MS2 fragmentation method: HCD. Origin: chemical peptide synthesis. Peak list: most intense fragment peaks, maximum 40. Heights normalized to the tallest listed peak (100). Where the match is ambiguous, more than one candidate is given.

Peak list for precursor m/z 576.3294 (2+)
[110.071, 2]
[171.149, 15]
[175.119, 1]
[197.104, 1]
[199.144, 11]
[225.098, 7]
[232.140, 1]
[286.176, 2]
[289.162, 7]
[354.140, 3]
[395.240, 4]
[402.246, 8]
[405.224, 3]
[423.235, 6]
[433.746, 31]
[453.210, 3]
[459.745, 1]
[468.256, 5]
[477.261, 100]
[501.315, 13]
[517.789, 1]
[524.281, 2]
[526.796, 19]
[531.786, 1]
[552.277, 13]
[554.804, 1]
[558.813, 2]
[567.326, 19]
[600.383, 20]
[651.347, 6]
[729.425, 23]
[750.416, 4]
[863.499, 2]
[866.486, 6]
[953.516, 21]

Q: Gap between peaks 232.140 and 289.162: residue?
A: Here the gap is 57.022, a match for glycine (G) with its residue mass of 57.021.

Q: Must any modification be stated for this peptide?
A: No, nothing to report.

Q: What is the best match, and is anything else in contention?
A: VVSHEVVLGGR, 99%

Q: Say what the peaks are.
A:
y(1): 175.12
y(2): 232.14
y(3): 289.16
y(4): 402.25
y(5): 501.32
y(6): 600.38
y(7): 729.43
y(8): 866.49
y(8) 2+: 433.75
y(9): 953.52
y(9) 2+: 477.26
y(10) 2+: 526.80
b(2): 199.14
b(3): 286.18
b(4): 423.24
b(5): 552.28
b(6): 651.35
b(7): 750.42
b(8): 863.50
y(9)-H2O 2+: 468.26
y(10)-H2O 2+: 517.79
b(4)-H2O: 405.22
a(2): 171.15
a(4): 395.24
a(5): 524.28
precursor-H2O 2+: 567.33
int SH-CO: 197.10
int SH: 225.10
int SHE: 354.14
int VSHE: 453.21
immonium H: 110.07

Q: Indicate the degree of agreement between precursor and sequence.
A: Calc. m/z 576.3302, error -1.4 ppm.